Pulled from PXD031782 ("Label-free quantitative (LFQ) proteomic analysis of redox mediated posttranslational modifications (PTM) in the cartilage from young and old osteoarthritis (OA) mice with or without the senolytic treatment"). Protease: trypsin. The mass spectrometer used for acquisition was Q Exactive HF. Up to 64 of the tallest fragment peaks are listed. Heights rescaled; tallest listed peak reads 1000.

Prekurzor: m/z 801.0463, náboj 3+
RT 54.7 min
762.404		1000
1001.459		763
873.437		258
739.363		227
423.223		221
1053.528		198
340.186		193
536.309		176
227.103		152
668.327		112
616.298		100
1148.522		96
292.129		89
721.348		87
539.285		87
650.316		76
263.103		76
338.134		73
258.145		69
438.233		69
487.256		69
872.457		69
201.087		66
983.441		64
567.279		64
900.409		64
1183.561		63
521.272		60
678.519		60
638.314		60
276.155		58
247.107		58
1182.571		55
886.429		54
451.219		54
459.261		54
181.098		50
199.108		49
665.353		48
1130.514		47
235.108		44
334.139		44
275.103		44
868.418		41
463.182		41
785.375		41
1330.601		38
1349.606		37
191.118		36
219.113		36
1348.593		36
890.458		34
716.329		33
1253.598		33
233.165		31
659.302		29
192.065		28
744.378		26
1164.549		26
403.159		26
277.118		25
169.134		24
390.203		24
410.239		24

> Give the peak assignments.
181.098,b2-H2O
191.118,AF-CO internal
199.108,b2
201.087,EA internal
219.113,AF internal
227.103,PE internal
235.108,FD-CO internal
258.145,a3
263.103,FD internal
276.155,y2
277.118,FE internal
292.129,YQ internal
334.139,AFD internal
340.186,PEL internal
390.203,ELF internal
423.223,y3
438.233,PSGPV internal
463.182,EAFD internal
487.256,PELF internal
521.272,b6-H2O
536.309,y4
539.285,b6
567.279,PSGPVE internal
616.298,PELFE internal
650.316,b7-H2O
659.302,PVEAFD internal
665.353,y5
668.327,b7
721.348,b8-H2O
739.363,b8
762.404,y6
868.418,b9-H2O
872.457,y7-H2O
873.437,y7-NH3
886.429,b9
890.458,y7
983.441,b10-H2O
1001.459,b10
1053.528,y8
1130.514,b11-H2O
1148.522,b11
1164.549,y9-H2O
1182.571,y9
1253.598,y10
1330.601,b13-H2O
1348.593,b13
1349.606,b13 iso1

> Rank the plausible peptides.
TPSGPVEAFDFAEYQPELFEK
Certainty: almost certain

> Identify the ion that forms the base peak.
For m/z 762.404, the assignment is y6: the last 6 residues (PELFEK), charge 1+.

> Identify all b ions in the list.
b2, b6, b7, b8, b9, b10, b11 and b13.

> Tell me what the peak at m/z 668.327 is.
The peak at m/z 668.327 is the ion b7, which here means the first 7 residues (TPSGPVE), charge 1+.

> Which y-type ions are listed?
y2, y3, y4, y5, y6, y7, y8, y9 and y10.